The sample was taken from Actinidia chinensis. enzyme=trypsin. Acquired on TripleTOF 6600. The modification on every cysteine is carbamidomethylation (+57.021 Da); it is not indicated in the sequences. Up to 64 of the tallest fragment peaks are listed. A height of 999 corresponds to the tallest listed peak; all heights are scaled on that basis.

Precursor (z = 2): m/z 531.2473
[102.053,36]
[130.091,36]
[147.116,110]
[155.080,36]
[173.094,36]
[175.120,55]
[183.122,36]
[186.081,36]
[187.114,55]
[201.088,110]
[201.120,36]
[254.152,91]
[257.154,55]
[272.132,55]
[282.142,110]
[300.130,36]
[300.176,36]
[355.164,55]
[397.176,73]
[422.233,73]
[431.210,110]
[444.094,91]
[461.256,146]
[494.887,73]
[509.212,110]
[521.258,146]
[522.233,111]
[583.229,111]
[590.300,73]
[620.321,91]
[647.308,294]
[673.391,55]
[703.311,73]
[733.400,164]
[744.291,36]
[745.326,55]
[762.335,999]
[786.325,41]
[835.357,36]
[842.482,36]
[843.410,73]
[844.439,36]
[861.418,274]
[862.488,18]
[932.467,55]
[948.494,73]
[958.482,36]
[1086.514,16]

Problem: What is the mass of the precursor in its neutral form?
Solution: Using (m/z − 1.00728) × 2, the mass is 1060.480 Da.

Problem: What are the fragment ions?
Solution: 147.116 = y(1); 173.094 = a(2); 201.088 = b(2); 282.142 = b(3)-H2O; 397.176 = b(4)-H2O; 431.210 = y(7)++; 461.256 = y(3); 522.233 = p-H2O++; 583.229 = b(6)-H2O; 590.300 = y(4); 647.308 = y(5); 745.326 = y(6)-NH3; 762.335 = y(6); 843.410 = y(7)-H2O; 861.418 = y(7); 932.467 = y(8)

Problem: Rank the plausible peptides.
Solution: EAVDGEWQK
How sure: 99%

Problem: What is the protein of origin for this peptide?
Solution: Protein transport protein SEC13 B like (CEY00_Acc02382, A0A2R6RYU5), residues 288 to 296.

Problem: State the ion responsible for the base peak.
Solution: mz=762.335; ion=y(6); description=the last 6 residues (DGEWQK), charge 1+

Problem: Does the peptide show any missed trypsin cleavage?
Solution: Zero.

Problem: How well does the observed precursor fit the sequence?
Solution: Theoretical m/z = 531.2485, thus error = -2.3 ppm.